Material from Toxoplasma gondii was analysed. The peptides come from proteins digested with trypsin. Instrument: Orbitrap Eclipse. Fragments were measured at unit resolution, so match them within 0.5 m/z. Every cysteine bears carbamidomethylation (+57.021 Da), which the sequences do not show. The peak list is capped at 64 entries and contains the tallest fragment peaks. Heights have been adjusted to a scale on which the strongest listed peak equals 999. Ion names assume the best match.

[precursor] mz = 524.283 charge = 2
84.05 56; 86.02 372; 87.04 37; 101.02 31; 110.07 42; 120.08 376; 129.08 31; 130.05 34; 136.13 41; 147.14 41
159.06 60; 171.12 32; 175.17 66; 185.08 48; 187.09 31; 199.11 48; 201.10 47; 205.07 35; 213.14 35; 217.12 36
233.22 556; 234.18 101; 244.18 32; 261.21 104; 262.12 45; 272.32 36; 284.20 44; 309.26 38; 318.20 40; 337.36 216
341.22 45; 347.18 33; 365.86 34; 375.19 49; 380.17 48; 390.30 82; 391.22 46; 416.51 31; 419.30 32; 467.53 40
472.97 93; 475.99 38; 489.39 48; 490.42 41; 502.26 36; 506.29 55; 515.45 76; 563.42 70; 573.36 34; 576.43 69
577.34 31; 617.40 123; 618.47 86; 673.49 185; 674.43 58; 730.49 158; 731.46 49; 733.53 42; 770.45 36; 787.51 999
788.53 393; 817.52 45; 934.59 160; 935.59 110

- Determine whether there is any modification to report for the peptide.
  Negative.

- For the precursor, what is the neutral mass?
  1046.551 Da, obtained as 2 × (m/z − 1.00728).

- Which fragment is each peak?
  120.08,F immonium
175.17,y(1)
233.22,a(2)
261.21,b(2)
318.20,b(3)
337.36,y(6)^2+
390.30,y(3)
489.39,y(4)
576.43,y(5)
577.34,y(5) 13C
673.49,y(6)
674.43,y(6) 13C
730.49,y(7)
731.46,y(7) 13C
770.45,y(8)-NH3
787.51,y(8)
788.53,y(8) 13C
934.59,y(9)
935.59,y(9) 13C

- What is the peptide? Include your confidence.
  LFGGPSVSQR
Estimated confidence: secure, 99%

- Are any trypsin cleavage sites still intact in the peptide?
  No.

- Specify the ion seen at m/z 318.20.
  The ion b(3) accounts for m/z 318.20: the first 3 residues (LFG), charge 1+.